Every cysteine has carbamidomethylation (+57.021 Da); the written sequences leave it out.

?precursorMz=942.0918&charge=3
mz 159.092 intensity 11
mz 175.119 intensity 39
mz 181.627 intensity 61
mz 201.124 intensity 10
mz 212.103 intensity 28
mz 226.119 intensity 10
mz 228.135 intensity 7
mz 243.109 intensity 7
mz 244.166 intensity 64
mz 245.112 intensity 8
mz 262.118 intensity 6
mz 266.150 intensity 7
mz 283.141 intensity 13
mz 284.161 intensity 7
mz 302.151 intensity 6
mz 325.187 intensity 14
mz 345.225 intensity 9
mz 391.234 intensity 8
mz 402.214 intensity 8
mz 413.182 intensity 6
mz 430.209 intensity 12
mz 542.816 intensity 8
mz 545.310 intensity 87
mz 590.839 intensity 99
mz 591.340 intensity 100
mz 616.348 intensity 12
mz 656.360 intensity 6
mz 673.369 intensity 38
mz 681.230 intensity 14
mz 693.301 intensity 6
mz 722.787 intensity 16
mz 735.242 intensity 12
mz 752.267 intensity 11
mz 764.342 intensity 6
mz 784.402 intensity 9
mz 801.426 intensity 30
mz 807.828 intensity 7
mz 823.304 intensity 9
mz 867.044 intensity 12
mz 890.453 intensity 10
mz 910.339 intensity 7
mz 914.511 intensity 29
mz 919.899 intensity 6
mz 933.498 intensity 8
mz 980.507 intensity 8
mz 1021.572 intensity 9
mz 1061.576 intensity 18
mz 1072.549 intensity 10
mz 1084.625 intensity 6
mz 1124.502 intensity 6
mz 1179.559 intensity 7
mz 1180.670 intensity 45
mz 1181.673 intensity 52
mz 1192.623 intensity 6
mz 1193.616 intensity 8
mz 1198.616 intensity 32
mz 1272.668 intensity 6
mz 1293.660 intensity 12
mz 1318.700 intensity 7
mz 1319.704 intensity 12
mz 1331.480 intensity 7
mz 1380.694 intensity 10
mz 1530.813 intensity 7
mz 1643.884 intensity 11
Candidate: ACDGNYAASCFNLSTMFLQGAPGFPK
Probability correct: 0.99
Formula: C124H182N32O38S3; Monoisotopic mass: 2823.2455 Da; Explained intensity: 36%; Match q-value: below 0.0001; Source protein: Cytochrome c oxidase assembly factor 7 (LOC100756398, G3GW05); Protein positions: 141-166; Protein's organism: Cricetulus griseus; Neutral mass: 2823.254 Da; Order not shown by the fragments: A1-Y6, C10-N12, P22-G23, P25-K26
Fragment annotation:
ion	m/z
y5	545.310
y2	244.166
y7	673.369
y8	801.426
y9	914.511
y10	1061.576
b6	681.230
internal GAPG	283.141
y12	1293.660
b7-NH3	735.242
y6	616.348
b7	752.267
internal GAP	226.119
y13	1380.694
b8	823.304
y8-NH3	784.402
y3	391.234
y11 13C	1193.616
b12	1331.480
b9	910.339
y11	1192.623
internal PGF	302.151

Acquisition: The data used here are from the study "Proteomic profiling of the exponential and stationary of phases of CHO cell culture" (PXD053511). The sample was obtained from Cricetulus griseus. Recorded for this sample: strain: CHO-K1GS (non-antibody producing); material: cell pellet; medium: CD FortiCHO with 4 mM L-glutamine; treatment: cycloheximide before harvest; dose: 100 µg/ml for 5 min; time: 96 h (exponential phase). The digest was prepared with trypsin. These are HCD spectra acquired on Orbitrap Eclipse.